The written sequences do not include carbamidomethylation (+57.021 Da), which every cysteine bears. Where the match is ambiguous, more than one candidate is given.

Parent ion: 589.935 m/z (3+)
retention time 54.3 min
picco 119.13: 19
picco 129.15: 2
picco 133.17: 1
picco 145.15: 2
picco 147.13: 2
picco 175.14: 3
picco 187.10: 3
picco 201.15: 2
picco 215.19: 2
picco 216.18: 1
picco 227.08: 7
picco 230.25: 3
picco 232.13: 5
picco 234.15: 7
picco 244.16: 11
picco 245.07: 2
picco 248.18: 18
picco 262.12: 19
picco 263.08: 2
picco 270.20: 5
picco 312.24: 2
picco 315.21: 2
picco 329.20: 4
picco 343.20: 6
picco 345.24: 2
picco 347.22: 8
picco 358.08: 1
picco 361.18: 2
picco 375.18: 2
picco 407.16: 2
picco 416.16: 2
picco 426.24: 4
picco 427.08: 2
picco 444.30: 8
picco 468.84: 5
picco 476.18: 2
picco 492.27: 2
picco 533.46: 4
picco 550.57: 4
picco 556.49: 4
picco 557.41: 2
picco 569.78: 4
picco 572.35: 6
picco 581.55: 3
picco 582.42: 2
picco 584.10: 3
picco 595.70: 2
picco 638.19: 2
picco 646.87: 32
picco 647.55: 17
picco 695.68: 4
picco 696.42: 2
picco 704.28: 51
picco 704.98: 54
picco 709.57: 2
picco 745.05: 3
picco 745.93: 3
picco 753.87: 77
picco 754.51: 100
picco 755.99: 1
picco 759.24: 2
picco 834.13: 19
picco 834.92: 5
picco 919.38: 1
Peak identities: 175.14 y1 +R, 232.13 y2 +G, 329.20 y3 +P, 468.84 y7^2, 533.46 y8^2 +E, 646.87 y10^2 +IN, 704.28 y11^2 +D, 753.87 y12^2 +V, 834.13 y13^2 +C, 262.12 b2 +TC, 361.18 b3 +V, 215.19 y2-NH3, 244.16 b2-H2O, 343.20 b3-H2O, 234.15 a2
Peptide candidates:
  TCVDINECQRYPGR (0.99)
Mods: only the fixed ones; Chemical formula: C71H114N24O25S2; Bond coverage: 9 of 13; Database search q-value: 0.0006; Organism: Mus musculus; Precursor neutral mass: 1766.783 Da; Residues whose order the peaks leave open: I5-N6, C8-Y11

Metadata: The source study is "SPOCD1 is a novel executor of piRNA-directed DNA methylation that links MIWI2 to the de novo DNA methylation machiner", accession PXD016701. The sample comes from Mus musculus. The sample: material: foetal testis; time: embryonic day 16.5; genotype: wild type; treatment: benzonase; extract: anti-HA immunoprecipitation. The peptides result from digestion with trypsin. Fragmentation was carried out by HCD, with Orbitrap Fusion Lumos as the instrument. The fragment scans are low resolution (about ±0.5 m/z).